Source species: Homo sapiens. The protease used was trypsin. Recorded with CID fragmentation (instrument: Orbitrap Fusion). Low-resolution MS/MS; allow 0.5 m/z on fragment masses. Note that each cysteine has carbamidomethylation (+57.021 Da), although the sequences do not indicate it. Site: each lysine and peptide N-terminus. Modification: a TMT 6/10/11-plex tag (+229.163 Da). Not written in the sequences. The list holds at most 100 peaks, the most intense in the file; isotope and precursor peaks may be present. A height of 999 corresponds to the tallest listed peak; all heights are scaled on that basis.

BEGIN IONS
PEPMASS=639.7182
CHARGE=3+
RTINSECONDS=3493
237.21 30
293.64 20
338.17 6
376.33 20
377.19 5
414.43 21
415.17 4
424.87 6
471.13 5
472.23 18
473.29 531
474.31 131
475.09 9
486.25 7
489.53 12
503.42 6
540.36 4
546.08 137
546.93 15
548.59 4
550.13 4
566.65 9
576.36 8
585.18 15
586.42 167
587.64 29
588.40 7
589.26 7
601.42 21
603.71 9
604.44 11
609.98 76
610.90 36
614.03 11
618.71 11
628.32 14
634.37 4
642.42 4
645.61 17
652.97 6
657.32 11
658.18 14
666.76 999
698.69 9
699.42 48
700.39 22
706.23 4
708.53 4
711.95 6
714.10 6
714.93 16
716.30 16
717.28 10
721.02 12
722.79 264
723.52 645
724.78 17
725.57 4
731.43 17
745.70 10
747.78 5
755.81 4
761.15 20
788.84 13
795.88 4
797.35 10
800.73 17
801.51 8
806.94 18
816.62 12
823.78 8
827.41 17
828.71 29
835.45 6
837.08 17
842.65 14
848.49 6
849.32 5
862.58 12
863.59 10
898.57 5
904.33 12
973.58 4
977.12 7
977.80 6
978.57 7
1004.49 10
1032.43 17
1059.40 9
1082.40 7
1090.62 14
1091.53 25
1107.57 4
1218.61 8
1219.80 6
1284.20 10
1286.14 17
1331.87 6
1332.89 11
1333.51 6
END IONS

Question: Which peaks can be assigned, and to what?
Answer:
- 473.29: y2 +PK
- 237.21: y2²⁺
- 586.42: y3 +L
- 699.42: y4 +I
- 414.43: y5²⁺ +Q
- 546.08: b7²⁺
- 609.98: b8²⁺ +Q
- 666.76: b9²⁺ +I
- 722.79: b10²⁺ +L
- 474.31: y2 iso1
- 700.39: y4 iso1

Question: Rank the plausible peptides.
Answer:
#1 NMLQFNLQILPK (99%)

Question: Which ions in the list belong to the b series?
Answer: b7, b8, b9 and b10.

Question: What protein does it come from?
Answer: Eukaryotic translation initiation factor 3 subunit D (EIF3D, O15371), residues 113 to 124.